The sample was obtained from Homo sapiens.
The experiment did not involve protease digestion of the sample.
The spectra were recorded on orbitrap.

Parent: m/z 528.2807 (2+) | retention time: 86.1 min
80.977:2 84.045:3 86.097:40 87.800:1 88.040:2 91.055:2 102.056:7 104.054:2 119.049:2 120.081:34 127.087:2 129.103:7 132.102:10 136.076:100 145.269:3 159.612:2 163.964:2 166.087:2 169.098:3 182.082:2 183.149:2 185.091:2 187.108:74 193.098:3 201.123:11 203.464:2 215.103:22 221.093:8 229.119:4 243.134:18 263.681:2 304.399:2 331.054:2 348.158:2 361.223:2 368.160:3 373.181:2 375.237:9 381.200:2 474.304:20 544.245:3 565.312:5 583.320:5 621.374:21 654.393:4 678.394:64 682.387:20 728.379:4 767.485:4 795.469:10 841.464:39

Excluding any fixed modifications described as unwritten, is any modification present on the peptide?
None to report.

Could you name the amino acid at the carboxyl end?
Leucine or isoleucine [L/I].

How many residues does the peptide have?
The peptide is 9 residues long.

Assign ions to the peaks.
86.097 imm. L/I, 88.040 a1, 120.081 imm. F, 132.102 y1, 136.076 imm. Y, 187.108 a2, 193.098 internal-YG-CO, 215.103 b2, 221.093 internal-YG, 368.160 internal-YGF, 375.237 y3, 474.304 y4, 621.374 y5, 678.394 y6, 841.464 y7

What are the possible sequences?
DVYGFVSRI
Estimated confidence: 0.99
Likely also present: TRDPLVIEL/2 at m/z 528.31, with 373.181 b3, 583.320 b5, 682.387 b6, 795.469 b7